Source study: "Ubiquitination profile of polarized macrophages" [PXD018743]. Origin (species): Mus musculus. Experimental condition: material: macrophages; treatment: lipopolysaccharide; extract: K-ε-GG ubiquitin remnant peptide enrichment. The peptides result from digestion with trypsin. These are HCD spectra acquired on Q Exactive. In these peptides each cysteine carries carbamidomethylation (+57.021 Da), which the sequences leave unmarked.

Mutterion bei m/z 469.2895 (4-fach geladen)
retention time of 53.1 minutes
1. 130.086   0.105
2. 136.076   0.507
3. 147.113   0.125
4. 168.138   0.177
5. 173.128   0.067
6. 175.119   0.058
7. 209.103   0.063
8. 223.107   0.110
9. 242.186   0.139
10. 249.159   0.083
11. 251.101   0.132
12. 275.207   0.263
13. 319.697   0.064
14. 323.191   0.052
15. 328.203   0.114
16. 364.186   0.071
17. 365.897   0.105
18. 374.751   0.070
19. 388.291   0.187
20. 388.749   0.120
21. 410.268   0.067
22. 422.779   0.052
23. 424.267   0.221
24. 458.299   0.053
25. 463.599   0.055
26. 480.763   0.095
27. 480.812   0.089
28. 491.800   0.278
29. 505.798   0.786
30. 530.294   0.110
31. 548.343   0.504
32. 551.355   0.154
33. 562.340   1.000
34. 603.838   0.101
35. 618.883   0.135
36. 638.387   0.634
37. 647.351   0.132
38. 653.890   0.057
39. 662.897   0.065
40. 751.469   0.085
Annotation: y1-NH3 130.086 | imm Y 136.076 | y1 147.113 | HA internal 209.103 | SY-CO internal 223.107 | LK internal 242.186 | SY internal 251.101 | y2 275.207 | y5²⁺ 319.697 | ISY internal 364.186 | y3 388.291 | b7²⁺ 388.749 | b8²⁺ 424.267 | b9²⁺ 505.798 | y4 551.355 | b10²⁺ 562.340 | b11²⁺ 618.883 | y5 638.387 | b12-NH3²⁺ 653.890 | y6 751.469
Proposed peptide: ARLAKVHAYIISYLKK, probability 99%
From protein: EH domain-containing protein 4 (Ehd4, Q9EQP2); Taxon: Mus musculus; Order not shown by the fragments: A1-H7